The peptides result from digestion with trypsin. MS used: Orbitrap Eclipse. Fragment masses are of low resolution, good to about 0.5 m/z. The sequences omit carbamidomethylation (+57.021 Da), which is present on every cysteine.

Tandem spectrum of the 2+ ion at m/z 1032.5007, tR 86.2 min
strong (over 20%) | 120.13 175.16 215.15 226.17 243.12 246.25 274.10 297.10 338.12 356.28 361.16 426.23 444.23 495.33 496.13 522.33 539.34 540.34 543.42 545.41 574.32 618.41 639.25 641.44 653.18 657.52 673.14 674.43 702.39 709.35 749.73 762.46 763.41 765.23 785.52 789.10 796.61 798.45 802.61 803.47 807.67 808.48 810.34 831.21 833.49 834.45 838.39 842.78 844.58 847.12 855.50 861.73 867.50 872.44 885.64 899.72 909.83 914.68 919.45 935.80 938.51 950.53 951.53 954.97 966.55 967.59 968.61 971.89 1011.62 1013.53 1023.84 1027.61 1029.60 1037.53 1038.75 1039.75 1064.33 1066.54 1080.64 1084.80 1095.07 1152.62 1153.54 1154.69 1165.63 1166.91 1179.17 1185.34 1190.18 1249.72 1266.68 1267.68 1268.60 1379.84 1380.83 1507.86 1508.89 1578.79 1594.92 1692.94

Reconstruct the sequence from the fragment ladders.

Precursor record: m/z 1032.5007 | charge 2+ | neutral mass 2062.987 Da.

y ladder from the C-terminus, baseline water + proton = 19.018:
y1 175.16: +156.14 = R
y2 246.25: +71.09 = A
y3 361.16: +114.91 = D
y5 545.41: +184.25 = a gap (could be A + L/I, or P + S, in either order)
y6 674.43: +129.02 = E
y7 803.47: +129.04 = E
y8 966.55: +163.08 = Y
y9 1037.53: +70.98 = A
y10 1152.62: +115.09 = D
y11 1266.68: +114.06 = N
y12 1379.84: +113.16 = L/I
y13 1507.86: +128.02 = K/Q
y14 1594.92: +87.06 = S
From the end of the y ladder to the whole peptide (MH+): 469.07 = an open gap

b series (read from the N-terminus; start 1.007, a proton):
b2 243.12: +242.11 = a gap (could be E + L/I, or K/Q + N, in either order)
b3 356.28: +113.16 = L/I
b ion 798.45: +442.17 = an open gap
b ion 1027.61: +229.16 = a gap (could be D + N, or K/Q + T, in either order)

b 356.28 plus y 1594.92 differs from the neutral mass plus two protons by 113.80 = N

Reading, N- to C-terminus: [242.11 Da]LNS(K/Q)LNDAYEE[184.25 Da]DAR (unresolved stretches are given as masses). L stands for leucine or isoleucine, which have the same mass.

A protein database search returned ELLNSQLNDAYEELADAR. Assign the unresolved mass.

EL weighs 242.127, for the gap of 242.11.
LA weighs 184.121, for the gap of 184.25.
Total: 2062.981 Da calculated, 2062.987 Da from the precursor.

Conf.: 99%
Peak labels: {"y11": 1266.68, "y11 iso1": 1267.68, "y9": 1037.53, "y12": 1379.84, "y2": 246.25, "y7": 803.47, "y12 iso1": 1380.83, "y1": 175.16, "y8": 966.55, "y14": 1594.92, "b5-H2O": 539.34, "y6": 674.43, "a2": 215.15, "b7": 798.45, "y5": 545.41, "b2": 243.12, "b3": 356.28, "y3": 361.16, "y10": 1152.62, "y13": 1507.86, "b9": 1027.61, "prec-H2O++": 1023.84, "b10-H2O": 1080.64, "y13 iso1": 1508.89, "y7-H2O": 785.52, "y8 iso1": 967.59}